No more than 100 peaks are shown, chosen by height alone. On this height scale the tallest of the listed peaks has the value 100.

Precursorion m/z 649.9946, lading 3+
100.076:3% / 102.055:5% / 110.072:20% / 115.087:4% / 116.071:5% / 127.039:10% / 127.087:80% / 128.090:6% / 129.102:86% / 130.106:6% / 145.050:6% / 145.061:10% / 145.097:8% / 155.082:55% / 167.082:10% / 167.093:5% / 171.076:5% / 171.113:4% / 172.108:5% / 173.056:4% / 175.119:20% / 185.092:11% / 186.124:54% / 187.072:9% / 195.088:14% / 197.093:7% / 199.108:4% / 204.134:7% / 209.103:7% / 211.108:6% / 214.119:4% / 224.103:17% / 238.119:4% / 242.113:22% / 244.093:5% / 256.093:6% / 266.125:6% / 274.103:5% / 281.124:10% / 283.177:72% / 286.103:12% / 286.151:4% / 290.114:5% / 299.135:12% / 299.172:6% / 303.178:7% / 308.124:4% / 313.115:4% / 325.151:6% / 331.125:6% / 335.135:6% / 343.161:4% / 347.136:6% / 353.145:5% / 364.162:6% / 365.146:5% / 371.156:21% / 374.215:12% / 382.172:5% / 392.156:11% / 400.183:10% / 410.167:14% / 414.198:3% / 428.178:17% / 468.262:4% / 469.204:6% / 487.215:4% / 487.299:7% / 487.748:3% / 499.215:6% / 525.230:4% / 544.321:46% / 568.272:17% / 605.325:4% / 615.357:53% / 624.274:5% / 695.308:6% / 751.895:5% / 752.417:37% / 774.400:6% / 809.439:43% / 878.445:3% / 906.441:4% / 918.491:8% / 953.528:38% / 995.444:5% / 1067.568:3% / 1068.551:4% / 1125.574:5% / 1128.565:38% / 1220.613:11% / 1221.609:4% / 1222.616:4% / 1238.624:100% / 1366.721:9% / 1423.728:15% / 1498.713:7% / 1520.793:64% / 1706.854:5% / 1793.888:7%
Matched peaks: no assignments
Peptide call: unassigned
Measured neutral mass: 1946.962 Da

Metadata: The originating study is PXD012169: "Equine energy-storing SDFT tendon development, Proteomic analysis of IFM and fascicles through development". Sample: Equus caballus. Conditions of this sample: material: superficial digital flexor tendon fascicles. Digestion was done with trypsin. Mass spectrometer: Q Exactive.